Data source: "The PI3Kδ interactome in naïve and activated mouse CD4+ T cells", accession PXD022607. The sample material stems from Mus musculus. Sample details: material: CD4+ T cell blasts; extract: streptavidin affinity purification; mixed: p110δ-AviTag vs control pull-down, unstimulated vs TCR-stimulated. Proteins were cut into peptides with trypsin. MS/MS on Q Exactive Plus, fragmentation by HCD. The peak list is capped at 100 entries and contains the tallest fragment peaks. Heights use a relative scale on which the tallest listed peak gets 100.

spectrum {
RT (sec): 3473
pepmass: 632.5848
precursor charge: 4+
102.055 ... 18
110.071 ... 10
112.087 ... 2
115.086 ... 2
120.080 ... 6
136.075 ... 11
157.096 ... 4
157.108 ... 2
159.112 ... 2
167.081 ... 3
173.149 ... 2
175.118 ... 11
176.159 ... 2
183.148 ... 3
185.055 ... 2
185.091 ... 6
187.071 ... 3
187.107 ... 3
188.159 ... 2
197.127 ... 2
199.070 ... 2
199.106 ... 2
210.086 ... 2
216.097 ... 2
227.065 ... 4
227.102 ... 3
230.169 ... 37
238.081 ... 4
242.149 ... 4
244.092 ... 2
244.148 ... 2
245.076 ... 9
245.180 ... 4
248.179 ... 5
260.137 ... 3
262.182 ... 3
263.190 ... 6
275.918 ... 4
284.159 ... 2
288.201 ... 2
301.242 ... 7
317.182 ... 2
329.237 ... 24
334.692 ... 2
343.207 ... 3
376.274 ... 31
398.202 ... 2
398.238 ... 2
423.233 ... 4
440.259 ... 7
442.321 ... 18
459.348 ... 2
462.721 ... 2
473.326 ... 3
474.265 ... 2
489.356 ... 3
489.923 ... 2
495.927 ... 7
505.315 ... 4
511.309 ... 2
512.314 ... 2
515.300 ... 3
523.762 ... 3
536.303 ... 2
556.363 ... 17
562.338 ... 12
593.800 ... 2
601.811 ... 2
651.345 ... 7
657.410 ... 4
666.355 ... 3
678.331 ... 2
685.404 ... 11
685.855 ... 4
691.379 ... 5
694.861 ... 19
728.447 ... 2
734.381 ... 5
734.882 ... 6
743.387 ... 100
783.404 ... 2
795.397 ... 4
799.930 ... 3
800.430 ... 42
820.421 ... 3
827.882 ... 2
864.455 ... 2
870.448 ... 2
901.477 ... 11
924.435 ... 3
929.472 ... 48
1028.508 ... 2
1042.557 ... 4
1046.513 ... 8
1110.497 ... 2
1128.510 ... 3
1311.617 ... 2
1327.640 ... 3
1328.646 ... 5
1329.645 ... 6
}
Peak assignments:
743.387	y(11)²⁺
929.472	b(6)
800.430	b(5)
230.169	whole tag
376.274	y(1)
329.237	b(1)
694.861	y(10)²⁺
442.321	b(2)
102.055	imm E
556.363	b(3)
562.338	y(3)
901.477	a(6)
685.404	b(4)
245.076	int. ED
1046.513	y(7)
301.242	a(1)
651.345	y(9)²⁺
440.259	int. PSVR
495.927	y(11)³⁺
185.091	int. PS
734.882	y(11)-H2O²⁺+i
734.381	y(11)-H2O²⁺
691.379	y(4)
157.096	int. PS-CO
1042.557	b(7)
227.065	int. ED-H2O
657.410	a(4)
505.315	y(2)
685.855	y(10)-H2O²⁺
227.102	int. PE
343.207	int. SVR
666.355	int. PSVRPE
820.421	y(5)
167.081	int. PS-H2O
187.071	int. EG
523.762	y(7)²⁺
799.930	y(12)²⁺
187.107	int. SV
864.455	y(13)²⁺
199.106	int. PE-CO
244.092	int. NE
159.112	int. SV-CO
112.087	imm R-NH3
601.811	y(8)²⁺
216.097	int. NE-CO
284.159	int. PSV
783.404	b(5)-NH3
1028.508	y(7)-H2O
Peptide: (tmt)-VLNEDELPSVRPEEEGEK(tmt) 0.99
Explained intensity: 75% | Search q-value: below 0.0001 | Protein: Chromodomain-helicase-DNA-binding protein 8 (Chd8, Q09XV5) | Position in protein: 485-502 | Species: Mus musculus | Neutral mass: 2526.310 Da